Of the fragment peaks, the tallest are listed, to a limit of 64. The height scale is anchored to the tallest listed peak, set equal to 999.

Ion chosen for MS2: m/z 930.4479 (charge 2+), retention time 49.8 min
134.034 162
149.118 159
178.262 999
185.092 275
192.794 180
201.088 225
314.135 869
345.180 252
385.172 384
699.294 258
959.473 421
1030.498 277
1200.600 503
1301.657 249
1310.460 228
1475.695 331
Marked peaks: 959.473 = y8, 1030.498 = y9 +A, 1200.600 = y11 +GL, 1301.657 = y12 +T, 185.092 = b2 +(ac)-AA, 314.135 = b3 +E, 385.172 = b4 +A, 345.180 = y3-H2O, 699.294 = b8-H2O, 201.088 = internal-AE
ID: (ac)-AAEASSTGLASC(cam)HLVESK [90%]
Mods: acetylation on the N-terminus and carbamidomethylation on C12
Precursor mass error: +4.4 ppm
Share of listed intensity explained: 64%
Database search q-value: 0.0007
Organism: Mus musculus

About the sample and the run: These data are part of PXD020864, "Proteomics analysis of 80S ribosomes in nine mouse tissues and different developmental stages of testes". Taxonomy: Mus musculus. Experimental condition: material: testis; time: adult; extract: 80S ribosome (monosome) proteins. Cleavage enzyme: trypsin. Spectra from Orbitrap Fusion Lumos, fragmentation method HCD.